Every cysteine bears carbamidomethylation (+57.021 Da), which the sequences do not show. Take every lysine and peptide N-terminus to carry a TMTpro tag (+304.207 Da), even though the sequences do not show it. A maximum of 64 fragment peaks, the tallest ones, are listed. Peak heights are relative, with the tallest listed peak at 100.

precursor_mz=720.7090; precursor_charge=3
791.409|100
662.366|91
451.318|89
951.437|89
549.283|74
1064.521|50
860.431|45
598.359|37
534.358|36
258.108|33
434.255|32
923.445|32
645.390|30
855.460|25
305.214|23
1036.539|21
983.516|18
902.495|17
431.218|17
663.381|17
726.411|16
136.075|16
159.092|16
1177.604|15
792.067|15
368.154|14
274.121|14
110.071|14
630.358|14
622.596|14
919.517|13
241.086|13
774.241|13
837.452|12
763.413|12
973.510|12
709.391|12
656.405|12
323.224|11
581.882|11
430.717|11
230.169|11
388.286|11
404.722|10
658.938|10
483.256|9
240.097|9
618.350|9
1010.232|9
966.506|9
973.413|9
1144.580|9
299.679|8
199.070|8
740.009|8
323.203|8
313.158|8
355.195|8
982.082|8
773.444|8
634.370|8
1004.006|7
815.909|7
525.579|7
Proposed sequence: EDLECLIQEQM[Oxidation]K
Est. probability: 99%
Other possibilities: n/a
Mods: oxidation on M11
Elemental formula: C79[13C]14H156N18[15N]4O31S2
Theoretical neutral mass: 2159.1099 Da
Error: -2.2 ppm
Intensity explained: 63%
Organism: Homo sapiens
Observed mass: 2159.105 Da
Fragment ions: int(QE-H2O) 240.10; int(QE) 258.11; int(CL) 274.12; y2(2+) 299.68; whole tag 305.21; y3-NH3(2+) 355.20; b1 434.26; y1 451.32; y5-H2O(2+) 483.26; y2-CH4SO 534.36; b2 549.28; y2 598.36; a3 634.37; b3 662.37; y3-NH3 709.39; y3 726.41; a4 763.41; b4 791.41; y4 855.46; y5-CH4SO 919.52; a5 923.45; b5 951.44; y5 983.52; b6 1064.52; b7 1177.60

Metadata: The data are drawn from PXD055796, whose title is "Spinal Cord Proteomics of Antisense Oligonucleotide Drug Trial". This sample is of Homo sapiens origin. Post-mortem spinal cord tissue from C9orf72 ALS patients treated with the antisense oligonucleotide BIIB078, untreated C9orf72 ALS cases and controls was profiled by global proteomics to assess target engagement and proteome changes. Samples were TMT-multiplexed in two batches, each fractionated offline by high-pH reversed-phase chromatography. Conditions of this sample: run type: fraction series; material: spinal cord tissue; extract: high-pH reversed-phase peptide fraction; fraction: 58. Digest: trypsin. Run on Orbitrap Astral, fragmented with HCD.